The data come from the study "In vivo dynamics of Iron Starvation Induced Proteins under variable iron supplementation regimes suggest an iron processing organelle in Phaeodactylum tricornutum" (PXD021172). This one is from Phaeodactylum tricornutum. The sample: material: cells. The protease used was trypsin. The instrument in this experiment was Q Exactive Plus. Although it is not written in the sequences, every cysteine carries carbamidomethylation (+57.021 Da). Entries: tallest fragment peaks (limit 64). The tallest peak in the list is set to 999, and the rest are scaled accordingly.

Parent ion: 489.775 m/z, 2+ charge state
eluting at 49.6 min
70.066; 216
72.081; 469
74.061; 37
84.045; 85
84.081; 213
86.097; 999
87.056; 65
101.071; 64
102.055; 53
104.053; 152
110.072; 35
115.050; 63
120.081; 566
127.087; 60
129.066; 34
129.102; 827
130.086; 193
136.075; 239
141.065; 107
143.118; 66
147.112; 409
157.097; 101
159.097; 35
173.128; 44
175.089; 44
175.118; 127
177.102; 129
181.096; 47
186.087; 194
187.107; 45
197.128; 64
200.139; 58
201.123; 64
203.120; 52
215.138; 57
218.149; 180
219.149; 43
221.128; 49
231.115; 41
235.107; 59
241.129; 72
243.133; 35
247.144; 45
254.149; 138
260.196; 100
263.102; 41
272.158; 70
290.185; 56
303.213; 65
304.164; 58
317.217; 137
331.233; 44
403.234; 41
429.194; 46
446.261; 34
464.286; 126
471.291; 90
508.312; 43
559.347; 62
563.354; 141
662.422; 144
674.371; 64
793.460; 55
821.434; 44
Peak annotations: 147.112 [y1], 260.196 [y2], 317.217 [y3], 464.286 [y4], 563.354 [y5], 662.422 [y6], 793.460 [y7], 115.050 [b2], 186.087 [b3], 129.102 [y1-H2O], 130.086 [y1-NH3], 87.056 [a2], 101.071 [internal-GA-CO], 129.066 [internal-GA], 203.120 [internal-MV-CO], 219.149 [internal-VF-CO], 231.115 [internal-MV], 247.144 [internal-VF], 304.164 [internal-VFG], 403.234 [internal-VVFG], 72.081 [V immonium], 84.081 [K-NH3 immonium], 86.097 [L/I immonium], 104.053 [M immonium], 120.081 [F immonium]
Best candidate: GGAMVVFGIK (confident, 99%)
PTMs: none | Chemical formula: C45H75N11O11S | Bond coverage: 8 of 9 | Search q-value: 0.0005 | Protein's organism: Phaeodactylum tricornutum | Measured neutral mass: 977.535 Da